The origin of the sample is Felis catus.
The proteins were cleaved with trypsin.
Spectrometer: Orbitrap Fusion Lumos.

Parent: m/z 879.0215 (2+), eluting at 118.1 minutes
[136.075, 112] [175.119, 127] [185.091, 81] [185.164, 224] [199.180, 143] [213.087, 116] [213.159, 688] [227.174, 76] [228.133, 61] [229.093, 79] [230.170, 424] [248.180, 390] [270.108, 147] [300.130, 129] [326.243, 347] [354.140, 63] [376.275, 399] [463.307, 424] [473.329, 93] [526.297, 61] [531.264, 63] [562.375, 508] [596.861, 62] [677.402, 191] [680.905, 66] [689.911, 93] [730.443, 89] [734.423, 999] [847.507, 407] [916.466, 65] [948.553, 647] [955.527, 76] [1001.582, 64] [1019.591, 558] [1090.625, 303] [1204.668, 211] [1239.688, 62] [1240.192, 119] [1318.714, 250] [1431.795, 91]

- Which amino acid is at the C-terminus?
  K, lysine.

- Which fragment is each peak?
  376.28 y1, 463.31 y2, 562.38 y3, 677.40 y4, 734.42 y5, 847.51 y6, 948.55 y7, 1019.59 y8, 1090.63 y9, 1204.67 y10, 1318.71 y11, 1431.80 y12, 213.16 b2, 326.24 b3, 1001.58 y8-H2O, 185.16 a2, 199.18 int LL-CO, 227.17 int LL, 228.13 int IN, 229.09 int NN, 300.13 int NNA, 230.17 intact tag

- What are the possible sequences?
  1. VLLINNAATLGDVSK[TMT6plex], 0.99

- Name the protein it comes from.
  Sepiapterin reductase (SPR, A0ABI7XKL8), residues 101 to 115.

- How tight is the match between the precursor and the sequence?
  Theoretical m/z = 879.0221, thus error = -0.7 ppm.